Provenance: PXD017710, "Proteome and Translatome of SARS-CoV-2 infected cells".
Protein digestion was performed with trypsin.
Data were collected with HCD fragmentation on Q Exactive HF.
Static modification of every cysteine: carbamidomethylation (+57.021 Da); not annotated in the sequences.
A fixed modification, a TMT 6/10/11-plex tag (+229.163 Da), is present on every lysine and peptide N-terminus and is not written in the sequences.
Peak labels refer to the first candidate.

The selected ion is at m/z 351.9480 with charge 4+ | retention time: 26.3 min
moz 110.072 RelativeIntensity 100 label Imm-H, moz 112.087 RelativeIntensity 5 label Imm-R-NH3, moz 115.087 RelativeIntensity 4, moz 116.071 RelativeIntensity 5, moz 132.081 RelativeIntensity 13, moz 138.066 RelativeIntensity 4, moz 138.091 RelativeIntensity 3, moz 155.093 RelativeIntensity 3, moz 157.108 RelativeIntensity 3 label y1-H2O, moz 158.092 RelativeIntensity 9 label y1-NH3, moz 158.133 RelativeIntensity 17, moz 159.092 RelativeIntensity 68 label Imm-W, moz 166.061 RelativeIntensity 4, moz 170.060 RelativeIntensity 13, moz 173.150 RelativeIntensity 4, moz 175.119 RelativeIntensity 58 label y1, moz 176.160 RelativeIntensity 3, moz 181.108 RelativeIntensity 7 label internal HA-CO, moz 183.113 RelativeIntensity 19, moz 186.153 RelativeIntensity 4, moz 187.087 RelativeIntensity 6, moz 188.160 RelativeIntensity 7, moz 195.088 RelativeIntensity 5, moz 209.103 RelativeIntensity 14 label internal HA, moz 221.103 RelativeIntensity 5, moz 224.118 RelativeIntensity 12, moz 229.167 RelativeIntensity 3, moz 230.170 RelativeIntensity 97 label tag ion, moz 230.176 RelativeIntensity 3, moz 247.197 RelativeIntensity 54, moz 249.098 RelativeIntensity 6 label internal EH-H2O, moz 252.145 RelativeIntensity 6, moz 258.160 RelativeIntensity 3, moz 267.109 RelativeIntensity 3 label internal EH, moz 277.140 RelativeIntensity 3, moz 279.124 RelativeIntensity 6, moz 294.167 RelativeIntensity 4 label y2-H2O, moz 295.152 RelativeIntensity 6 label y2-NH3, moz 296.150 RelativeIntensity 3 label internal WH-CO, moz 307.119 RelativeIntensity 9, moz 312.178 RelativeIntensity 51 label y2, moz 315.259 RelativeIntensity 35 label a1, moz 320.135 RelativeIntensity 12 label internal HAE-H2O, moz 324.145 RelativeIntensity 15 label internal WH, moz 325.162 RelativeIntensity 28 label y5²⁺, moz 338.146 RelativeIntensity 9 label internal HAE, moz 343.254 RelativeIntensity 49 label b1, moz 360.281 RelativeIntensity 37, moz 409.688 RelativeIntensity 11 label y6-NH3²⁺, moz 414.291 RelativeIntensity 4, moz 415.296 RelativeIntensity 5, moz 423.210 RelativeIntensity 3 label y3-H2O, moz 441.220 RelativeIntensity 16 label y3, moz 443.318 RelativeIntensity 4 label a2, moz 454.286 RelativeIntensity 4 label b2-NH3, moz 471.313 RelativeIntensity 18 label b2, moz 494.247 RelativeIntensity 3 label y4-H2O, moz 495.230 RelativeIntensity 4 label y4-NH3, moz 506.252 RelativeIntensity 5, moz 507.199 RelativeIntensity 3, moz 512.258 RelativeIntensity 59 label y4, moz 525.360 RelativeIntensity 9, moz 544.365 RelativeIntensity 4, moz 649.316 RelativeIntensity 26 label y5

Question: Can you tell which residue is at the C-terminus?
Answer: Arginine, written R.

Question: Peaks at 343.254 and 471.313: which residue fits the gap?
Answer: The two peaks differ by 128.059; this matches glutamine (Q), residue mass 128.059.

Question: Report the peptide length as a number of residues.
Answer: It contains 9 residues.

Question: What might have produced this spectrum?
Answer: IQVWHAEHR
How sure: near certain
Not ruled out: none found

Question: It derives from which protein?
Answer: Ezrin (EZR, P15311), residues 172 to 180.

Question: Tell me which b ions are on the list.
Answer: b1 and b2.

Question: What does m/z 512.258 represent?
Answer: Peak m/z 512.258 -> y4: the last 4 residues (AEHR), charge 1+.